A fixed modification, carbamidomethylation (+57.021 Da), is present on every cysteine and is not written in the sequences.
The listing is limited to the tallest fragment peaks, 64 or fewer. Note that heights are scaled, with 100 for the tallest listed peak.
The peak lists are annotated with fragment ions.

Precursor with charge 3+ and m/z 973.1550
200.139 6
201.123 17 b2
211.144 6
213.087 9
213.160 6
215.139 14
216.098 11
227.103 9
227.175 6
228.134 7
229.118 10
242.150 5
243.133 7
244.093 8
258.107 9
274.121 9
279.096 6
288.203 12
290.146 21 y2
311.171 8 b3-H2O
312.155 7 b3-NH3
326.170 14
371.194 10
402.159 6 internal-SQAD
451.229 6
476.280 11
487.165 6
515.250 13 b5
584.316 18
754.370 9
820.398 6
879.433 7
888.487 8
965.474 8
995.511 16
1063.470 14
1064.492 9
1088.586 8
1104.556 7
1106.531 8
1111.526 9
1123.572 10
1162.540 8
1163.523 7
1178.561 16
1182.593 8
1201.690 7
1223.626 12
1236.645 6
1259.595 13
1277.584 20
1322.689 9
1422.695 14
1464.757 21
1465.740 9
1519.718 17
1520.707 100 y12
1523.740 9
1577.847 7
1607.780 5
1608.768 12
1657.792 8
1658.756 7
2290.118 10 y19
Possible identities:
1. LSQADITVFTALHPLFTHVYEEN(deam)DR (60%)
2. LSQADITVFTALHPLFTHVYEENDR selected as M+1 (15%)
A deamidated peptide is hard to tell from a heavier isotope of the unmodified one.

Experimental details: Species sampled: Schistosoma mansoni. The study maps the proteins of the esophagus and gut of adult Schistosoma mansoni to find vaccine candidates targeted by protective immunity. Dissected esophageal fragments and male heads were compared by shotgun proteomics with the posterior third of the male body, used as a reference proteome for relative quantification. Recorded for this sample: material: male head; time: adult, 45 days after mouse infection; sex: male. The digestion used trypsin.